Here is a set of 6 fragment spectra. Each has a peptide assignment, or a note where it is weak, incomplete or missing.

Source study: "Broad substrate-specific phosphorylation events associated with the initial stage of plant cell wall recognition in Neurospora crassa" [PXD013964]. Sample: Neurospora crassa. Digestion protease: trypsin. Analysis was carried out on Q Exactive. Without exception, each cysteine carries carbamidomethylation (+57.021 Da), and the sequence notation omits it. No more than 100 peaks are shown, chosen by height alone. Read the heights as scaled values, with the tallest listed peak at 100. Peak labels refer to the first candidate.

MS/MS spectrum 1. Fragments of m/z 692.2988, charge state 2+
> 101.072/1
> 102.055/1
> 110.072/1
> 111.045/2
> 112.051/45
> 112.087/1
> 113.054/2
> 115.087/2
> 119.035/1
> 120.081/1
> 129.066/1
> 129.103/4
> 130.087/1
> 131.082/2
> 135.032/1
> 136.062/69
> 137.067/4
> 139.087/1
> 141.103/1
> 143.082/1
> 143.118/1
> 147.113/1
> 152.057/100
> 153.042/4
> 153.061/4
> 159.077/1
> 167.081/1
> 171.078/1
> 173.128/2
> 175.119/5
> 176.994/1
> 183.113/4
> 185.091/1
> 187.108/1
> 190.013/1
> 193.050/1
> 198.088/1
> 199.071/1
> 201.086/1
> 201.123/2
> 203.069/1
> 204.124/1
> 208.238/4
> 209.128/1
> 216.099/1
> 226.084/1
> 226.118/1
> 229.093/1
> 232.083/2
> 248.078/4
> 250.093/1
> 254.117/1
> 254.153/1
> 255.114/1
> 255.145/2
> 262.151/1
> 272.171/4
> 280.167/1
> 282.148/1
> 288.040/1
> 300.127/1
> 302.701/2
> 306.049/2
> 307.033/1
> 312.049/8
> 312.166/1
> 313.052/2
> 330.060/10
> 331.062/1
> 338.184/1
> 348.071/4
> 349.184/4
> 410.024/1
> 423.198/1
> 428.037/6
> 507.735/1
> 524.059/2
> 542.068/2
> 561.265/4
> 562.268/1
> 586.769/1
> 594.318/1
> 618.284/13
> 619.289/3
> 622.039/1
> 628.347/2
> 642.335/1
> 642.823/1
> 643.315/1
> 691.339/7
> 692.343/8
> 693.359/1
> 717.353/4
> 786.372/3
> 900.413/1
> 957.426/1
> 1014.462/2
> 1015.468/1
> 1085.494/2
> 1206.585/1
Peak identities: 175.119 y1, 262.151 y2, 349.184 y3, 561.265 y5, 618.284 y6, 717.353 y7, 201.123 b2, 786.372 y8-H3PO4, 900.413 y9-H3PO4, 1014.462 y11-H3PO4, 507.735 y11-H3PO4++, 1085.494 y12-H3PO4, 586.769 y13-H3PO4++, 183.113 b2-H2O, 254.153 b3-H2O, 173.128 a2, 643.315 p-H3PO4++, 112.087 imm(R-NH3), 562.268 y5 13C, 619.289 y6 13C, 1015.468 y11-H3PO4 13C
Best candidate: LSAGGNS[Phospho]VGPDSSR (confidence 0.90)
Modified residues: phosphorylation on S7; Error: +0.2 ppm; Species: Neurospora crassa; Neutral mass: 1382.583 Da; Order taken from the database: L1-S2, A3-S7, P10-D11

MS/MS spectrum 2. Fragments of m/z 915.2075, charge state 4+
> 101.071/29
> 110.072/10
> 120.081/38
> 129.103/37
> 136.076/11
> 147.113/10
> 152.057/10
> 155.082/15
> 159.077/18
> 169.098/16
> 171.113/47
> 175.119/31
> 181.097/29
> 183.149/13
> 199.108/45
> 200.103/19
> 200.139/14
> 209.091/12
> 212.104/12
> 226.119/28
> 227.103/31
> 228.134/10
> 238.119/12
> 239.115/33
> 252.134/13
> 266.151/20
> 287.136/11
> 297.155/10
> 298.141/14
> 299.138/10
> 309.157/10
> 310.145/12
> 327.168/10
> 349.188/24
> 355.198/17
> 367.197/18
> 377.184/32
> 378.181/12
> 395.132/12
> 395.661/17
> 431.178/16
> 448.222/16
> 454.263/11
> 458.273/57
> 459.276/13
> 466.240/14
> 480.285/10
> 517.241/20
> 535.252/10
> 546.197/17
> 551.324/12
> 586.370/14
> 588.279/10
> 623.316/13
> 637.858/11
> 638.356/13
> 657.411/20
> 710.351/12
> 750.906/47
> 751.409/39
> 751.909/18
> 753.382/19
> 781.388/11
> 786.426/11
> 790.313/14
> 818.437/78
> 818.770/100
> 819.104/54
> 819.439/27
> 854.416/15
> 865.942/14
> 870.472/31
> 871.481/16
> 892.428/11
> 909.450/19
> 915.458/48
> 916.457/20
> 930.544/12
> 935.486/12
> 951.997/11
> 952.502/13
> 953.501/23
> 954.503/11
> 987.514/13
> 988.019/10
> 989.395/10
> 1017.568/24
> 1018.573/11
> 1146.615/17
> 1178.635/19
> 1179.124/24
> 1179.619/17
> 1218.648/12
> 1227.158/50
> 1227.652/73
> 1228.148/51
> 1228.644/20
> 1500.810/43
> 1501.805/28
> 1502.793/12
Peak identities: 175.119 y1, 458.273 y4, 586.370 y5, 657.411 y6, 930.544 y9, 1017.568 y10, 1146.615 y11, 637.858 y12++, 1500.810 y14, 750.906 y14++, 951.997 y18++, 987.514 y19++, 1178.635 y23++, 1227.158 y24++, 818.437 y24+++, 228.134 b2, 395.132 b3, 297.155 b3-H3PO4, 546.197 b5-NH3, 623.316 b7-H3PO4, 710.351 b8-H3PO4, 790.313 b8-H2O, 781.388 b9-H3PO4, 909.450 b10-H3PO4, 101.071 a1, 200.139 a2, 266.151 internal-PPA, 287.136 internal-SAQ, 309.157 internal-QPT-H2O, 327.168 internal-QPT, 355.198 internal-PEK, 367.197 internal-TPPA, 480.285 internal-PPATL, 551.324 internal-PPATLA, 459.276 y4 13C, 638.356 y12++ 13C, 751.409 y14++ 13C, 751.909 y14++ 13C2, 818.770 y24+++ 13C, 819.104 y24+++ 13C2, 819.439 y24+++ 13C3, 952.502 y18++ 13C, 988.019 y19++ 13C, 1018.573 y10 13C, 1227.652 y24++ 13C, 1228.148 y24++ 13C2, 1228.644 y24++ 13C3, 1501.805 y14 13C
Best candidate: QVS[Phospho]PASASAQPTPPATLASDTVPEKESSSVAKPVSR (confidence 0.90) or QVSPAS[Phospho]ASAQPTPPATLASDTVPEKESSSVAKPVSR (confidence 0.05)
Modified residues: phosphorylation on S3; Error: +2.0 ppm; Species: Neurospora crassa; Neutral mass: 3656.801 Da; Order taken from the database: Q1-V2, P4-T12, P14-L17, S19-V22, P23-E24, S28-V30, P33-S35

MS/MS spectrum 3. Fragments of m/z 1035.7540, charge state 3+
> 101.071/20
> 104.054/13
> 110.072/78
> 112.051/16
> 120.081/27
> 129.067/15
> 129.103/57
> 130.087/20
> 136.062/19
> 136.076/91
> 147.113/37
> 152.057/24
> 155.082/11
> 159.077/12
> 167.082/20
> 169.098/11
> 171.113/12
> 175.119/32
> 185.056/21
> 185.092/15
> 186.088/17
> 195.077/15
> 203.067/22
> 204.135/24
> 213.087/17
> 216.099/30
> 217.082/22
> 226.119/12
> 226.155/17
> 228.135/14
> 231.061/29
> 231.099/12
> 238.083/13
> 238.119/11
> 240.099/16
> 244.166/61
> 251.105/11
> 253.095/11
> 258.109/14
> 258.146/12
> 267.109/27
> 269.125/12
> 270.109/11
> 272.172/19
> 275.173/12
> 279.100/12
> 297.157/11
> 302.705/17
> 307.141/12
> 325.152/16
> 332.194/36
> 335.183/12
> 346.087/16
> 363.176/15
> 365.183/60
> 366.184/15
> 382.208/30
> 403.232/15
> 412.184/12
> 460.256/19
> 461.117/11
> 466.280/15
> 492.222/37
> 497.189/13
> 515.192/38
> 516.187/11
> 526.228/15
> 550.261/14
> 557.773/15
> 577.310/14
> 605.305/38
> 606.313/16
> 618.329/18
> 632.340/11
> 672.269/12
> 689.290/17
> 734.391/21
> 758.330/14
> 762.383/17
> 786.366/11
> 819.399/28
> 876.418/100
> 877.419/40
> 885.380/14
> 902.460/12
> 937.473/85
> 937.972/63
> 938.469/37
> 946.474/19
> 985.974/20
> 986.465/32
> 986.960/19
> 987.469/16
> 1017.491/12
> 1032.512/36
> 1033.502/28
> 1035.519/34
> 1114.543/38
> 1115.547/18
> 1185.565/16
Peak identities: 147.113 y1, 902.460 y8, 1017.491 y9, 1114.543 y10, 557.773 y10++, 1185.565 y11, 231.061 b2, 346.087 b3, 461.117 b4, 129.103 y1-H2O, 130.087 y1-NH3, 258.146 y2-H2O, 203.067 a2, 101.071 imm(Q), 110.072 imm(H), 1115.547 y10 13C
Best candidate: DDDDSESADEVPVHES[Phospho]LAPDAAQNEIEK (confidence 0.55) or DDDDSES[Phospho]ADEVPVHESLAPDAAQNEIEK (confidence 0.20) or DDDDS[Phospho]ESADEVPVHESLAPDAAQNEIEK (confidence 0.15)
Species: Neurospora crassa; Neutral mass: 3104.240 Da

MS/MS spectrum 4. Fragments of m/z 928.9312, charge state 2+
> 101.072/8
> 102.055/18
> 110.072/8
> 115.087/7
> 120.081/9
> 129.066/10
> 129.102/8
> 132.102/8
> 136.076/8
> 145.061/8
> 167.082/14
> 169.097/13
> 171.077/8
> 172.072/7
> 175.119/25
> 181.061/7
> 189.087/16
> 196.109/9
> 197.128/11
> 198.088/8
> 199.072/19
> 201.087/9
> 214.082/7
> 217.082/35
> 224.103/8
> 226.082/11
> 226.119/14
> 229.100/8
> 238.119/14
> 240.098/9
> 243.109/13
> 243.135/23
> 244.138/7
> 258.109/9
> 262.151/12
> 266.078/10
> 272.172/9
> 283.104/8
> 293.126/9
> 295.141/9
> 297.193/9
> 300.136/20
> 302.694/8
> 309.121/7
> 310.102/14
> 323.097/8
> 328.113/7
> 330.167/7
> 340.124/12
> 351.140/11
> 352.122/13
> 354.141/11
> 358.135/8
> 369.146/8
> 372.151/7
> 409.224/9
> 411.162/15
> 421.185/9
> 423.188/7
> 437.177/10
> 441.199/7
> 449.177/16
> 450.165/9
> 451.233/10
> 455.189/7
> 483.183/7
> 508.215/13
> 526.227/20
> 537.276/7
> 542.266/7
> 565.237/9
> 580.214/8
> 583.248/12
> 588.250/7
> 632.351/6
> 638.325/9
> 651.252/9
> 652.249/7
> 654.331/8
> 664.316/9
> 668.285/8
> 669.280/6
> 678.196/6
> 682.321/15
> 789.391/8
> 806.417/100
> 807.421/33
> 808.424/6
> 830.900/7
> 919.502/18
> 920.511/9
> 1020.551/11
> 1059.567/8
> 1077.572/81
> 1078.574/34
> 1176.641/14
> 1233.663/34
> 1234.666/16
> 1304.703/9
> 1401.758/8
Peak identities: 175.119 y1, 262.151 y2, 409.224 y3, 537.276 y4, 638.325 y5, 806.417 y7, 919.502 y8, 1020.551 y9, 1077.572 y10, 1176.641 y11, 1233.663 y12, 1304.703 y13, 1401.758 y14, 145.061 b2, 789.391 y7-NH3, 1059.567 y10-H2O, 214.082 b3-H2O, 358.135 b5-H3PO4, 455.189 b6-H3PO4, 526.227 b7-H3PO4, 583.248 b8-H3PO4, 682.321 b9-H3PO4, 226.119 internal-PAG, 101.072 imm(Q), 120.081 imm(F), 807.421 y7 13C, 808.424 y7 13C2, 920.511 y8 13C, 1078.574 y10 13C, 1234.666 y12 13C
Best candidate: SGSGS[Phospho]PAGVGTLPATQFSR (confidence 0.80) or SGS[Phospho]GSPAGVGTLPATQFSR (confidence 0.15) or S[Phospho]GSGSPAGVGTLPATQFSR (confidence 0.05)
Species: Neurospora crassa; Neutral mass: 1855.848 Da

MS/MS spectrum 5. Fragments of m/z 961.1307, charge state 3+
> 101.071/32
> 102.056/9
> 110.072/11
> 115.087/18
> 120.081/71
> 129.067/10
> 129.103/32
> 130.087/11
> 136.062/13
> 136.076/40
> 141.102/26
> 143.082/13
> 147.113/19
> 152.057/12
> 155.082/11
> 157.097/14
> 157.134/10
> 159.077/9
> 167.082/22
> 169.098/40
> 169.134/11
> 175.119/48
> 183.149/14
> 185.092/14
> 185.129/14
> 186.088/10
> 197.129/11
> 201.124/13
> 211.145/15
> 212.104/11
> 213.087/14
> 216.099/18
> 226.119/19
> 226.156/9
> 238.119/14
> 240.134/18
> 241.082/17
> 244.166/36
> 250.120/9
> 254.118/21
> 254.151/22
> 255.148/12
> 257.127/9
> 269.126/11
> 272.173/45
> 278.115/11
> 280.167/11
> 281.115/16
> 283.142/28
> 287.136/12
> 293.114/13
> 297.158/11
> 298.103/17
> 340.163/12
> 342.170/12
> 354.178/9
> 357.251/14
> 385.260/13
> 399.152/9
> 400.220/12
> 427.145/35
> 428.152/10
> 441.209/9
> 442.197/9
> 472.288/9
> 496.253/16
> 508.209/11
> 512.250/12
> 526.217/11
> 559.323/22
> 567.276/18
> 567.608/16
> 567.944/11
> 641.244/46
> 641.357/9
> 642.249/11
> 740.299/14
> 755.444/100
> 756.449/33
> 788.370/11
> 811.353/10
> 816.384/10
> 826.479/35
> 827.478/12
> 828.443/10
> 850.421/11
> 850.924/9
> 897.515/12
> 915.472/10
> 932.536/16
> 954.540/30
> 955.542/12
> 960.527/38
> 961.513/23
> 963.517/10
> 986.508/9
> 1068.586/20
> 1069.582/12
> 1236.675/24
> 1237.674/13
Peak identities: 175.119 y1, 385.260 y3, 472.288 y4, 559.323 y5, 280.167 y5++, 755.444 y7, 826.479 y8, 897.515 y9, 954.540 y10, 1068.586 y11, 1236.675 y13, 159.077 b2, 287.136 b3, 400.220 b4, 641.357 y6-NH3, 269.126 b3-H2O, 240.134 internal-AAP, 283.142 internal-PAN, 297.158 internal-GAAP, 340.163 internal-PANG, 101.071 imm(Q), 102.056 imm(E), 120.081 imm(F), 136.076 imm(Y), 756.449 y7 13C, 827.478 y8 13C, 955.542 y10 13C, 1069.582 y11 13C, 1237.674 y13 13C
Best candidate: ASQLASS[Phospho]PLFYEPSSPANGAAPVSSPLR (confidence 0.40) or ASQLASSPLFYEPSS[Phospho]PANGAAPVSSPLR (confidence 0.25) or ASQLAS[Phospho]SPLFYEPSSPANGAAPVSSPLR (confidence 0.15) or ASQLASSPLFYEPS[Phospho]SPANGAAPVSSPLR (confidence 0.05)
Species: Neurospora crassa; Neutral mass: 2880.370 Da

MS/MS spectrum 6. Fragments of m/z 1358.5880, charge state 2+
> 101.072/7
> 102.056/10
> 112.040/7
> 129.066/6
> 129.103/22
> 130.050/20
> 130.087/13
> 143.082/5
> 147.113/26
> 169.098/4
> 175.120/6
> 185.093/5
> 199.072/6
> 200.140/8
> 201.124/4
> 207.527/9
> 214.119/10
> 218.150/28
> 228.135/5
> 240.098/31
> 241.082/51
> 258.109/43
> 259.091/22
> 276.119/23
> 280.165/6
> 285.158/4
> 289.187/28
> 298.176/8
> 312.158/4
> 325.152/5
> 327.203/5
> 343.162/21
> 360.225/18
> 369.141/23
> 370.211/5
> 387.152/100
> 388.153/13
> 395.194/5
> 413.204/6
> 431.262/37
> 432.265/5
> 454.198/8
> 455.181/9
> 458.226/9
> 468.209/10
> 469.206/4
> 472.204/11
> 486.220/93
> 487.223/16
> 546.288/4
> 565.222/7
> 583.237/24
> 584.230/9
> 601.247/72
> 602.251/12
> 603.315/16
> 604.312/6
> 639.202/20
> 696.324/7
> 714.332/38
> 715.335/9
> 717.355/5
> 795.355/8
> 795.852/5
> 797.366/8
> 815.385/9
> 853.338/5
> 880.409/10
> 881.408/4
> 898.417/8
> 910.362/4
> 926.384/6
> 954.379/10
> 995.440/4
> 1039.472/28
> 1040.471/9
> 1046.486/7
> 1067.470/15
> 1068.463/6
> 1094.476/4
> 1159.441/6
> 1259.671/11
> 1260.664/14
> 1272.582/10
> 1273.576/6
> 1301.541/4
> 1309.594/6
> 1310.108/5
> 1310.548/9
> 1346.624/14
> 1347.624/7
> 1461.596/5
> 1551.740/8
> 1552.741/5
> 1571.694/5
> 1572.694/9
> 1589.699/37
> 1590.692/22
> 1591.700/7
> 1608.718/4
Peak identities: 147.113 y1, 218.150 y2, 289.187 y3, 360.225 y4, 431.262 y5, 546.288 y6, 603.315 y7, 717.355 y8, 1046.486 y12, 1272.582 y14, 639.202 b5, 853.338 b7, 954.379 b8, 1067.470 b9, 129.103 y1-H2O, 130.087 y1-NH3, 200.140 y2-H2O, 201.124 y2-NH3, 1551.740 y17-H3PO4, 199.072 b2-H3PO4, 1346.624 b12-H3PO4, 926.384 a8, 1039.472 a9, 1309.594 p-H3PO4++, 214.119 internal-AAA, 258.109 internal-DAA, 285.158 internal-AAAA, 343.162 internal-QVD, 472.204 internal-EQVD, 101.072 imm(Q), 102.056 imm(E), 432.265 y5 13C, 1040.471 a9 13C, 1273.576 y14 13C, 1347.624 b12-H3PO4 13C, 1552.741 y17-H3PO4 13C
Best candidate: S[Phospho]EQVDLTTIPIS[Phospho]PEGGNTNGDAAAAK (confidence 0.99)
Modified residues: phosphorylation on S1 and phosphorylation on S12; Error: -2.3 ppm; Species: Neurospora crassa; Neutral mass: 2715.161 Da; Order taken from the database: S1-D5, L6-T7, P10-S12, P13-E14, G15-T18